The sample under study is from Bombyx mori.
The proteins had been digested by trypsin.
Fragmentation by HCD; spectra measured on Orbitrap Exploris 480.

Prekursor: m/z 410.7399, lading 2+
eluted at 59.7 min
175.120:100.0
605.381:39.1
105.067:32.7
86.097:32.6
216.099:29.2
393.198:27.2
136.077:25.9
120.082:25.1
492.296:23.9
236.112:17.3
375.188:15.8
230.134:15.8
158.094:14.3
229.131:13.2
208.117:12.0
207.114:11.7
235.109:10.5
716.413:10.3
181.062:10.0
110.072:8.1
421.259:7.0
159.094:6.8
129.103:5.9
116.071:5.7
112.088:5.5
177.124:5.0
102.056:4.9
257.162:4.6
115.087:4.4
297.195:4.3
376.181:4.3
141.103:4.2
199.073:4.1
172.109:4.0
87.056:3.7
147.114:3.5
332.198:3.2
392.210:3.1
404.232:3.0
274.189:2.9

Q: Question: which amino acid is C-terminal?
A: Arginine, i.e. R.

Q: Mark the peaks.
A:
m/z 175.120: y1
m/z 605.381: y5
m/z 86.097: imm(L/I)
m/z 216.099: b2
m/z 120.082: imm(F)
m/z 492.296: y4
m/z 158.094: y1-NH3
m/z 716.413: y6-NH3
m/z 421.259: y3
m/z 112.088: imm(R-NH3)
m/z 257.162: y2-NH3
m/z 199.073: b2-NH3
m/z 332.198: int LAF
m/z 404.232: y3-NH3
m/z 274.189: y2

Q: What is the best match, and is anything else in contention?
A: SQLAFVR
Probability: 99%

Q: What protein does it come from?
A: Fibronectin type-III domain-containing protein (A0A8R2AMD7), residues 529 to 535; number of other genes with the same peptide: 2.

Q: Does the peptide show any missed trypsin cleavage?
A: It has none.

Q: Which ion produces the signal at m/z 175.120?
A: At m/z 175.120 the ion is y1, which denotes the last residue (R), charge 1+.

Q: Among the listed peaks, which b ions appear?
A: b2.